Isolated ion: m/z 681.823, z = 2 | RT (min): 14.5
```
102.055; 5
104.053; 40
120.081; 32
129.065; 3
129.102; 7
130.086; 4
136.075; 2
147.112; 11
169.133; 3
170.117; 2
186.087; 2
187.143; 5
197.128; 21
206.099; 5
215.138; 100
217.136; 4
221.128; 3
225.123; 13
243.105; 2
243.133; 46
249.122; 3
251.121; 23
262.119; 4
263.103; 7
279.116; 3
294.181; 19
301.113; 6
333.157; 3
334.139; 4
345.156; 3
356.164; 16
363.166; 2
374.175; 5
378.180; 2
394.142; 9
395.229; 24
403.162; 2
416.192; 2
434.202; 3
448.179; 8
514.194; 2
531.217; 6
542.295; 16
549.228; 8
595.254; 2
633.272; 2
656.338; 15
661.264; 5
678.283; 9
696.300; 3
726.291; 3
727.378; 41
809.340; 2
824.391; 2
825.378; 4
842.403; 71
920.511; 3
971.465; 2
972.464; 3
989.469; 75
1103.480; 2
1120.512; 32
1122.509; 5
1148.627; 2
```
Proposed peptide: ELMFDANFTFK
Est. probability: 99%
Bond coverage: 9 of 10; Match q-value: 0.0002; Precursor neutral mass: 1361.631 Da; Stretches of unproven order: E1-L2
What each peak is:
215.138: a2
989.469: y8
842.403: y7
243.133: b2
727.378: y6
104.053: Imm-M
1120.512: y9
120.081: Imm-F
395.229: y3
251.121: int MF-CO
294.181: y2
356.164: b3-H2O
542.295: y4
656.338: y5
225.123: b2-H2O
147.112: y1
394.142: int MFD
448.179: int FDAN
263.103: int FD
129.102: y1-H2O
301.113: int DAN
102.055: a1
374.175: b3
825.378: y7-NH3
262.119: int NF
130.086: y1-NH3
334.139: int FDA
333.157: int ANF
221.128: int FT-CO
279.116: int MF
345.156: int NFT-H2O
249.122: int FT
434.202: int ANFT
363.166: int NFT
824.391: y7-H2O
1103.480: y9-NH3
971.465: y8-H2O
186.087: int AN

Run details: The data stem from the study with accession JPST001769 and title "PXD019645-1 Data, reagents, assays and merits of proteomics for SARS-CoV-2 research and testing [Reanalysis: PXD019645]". The proteins were cleaved with trypsin. Data were collected on Orbitrap Fusion Lumos.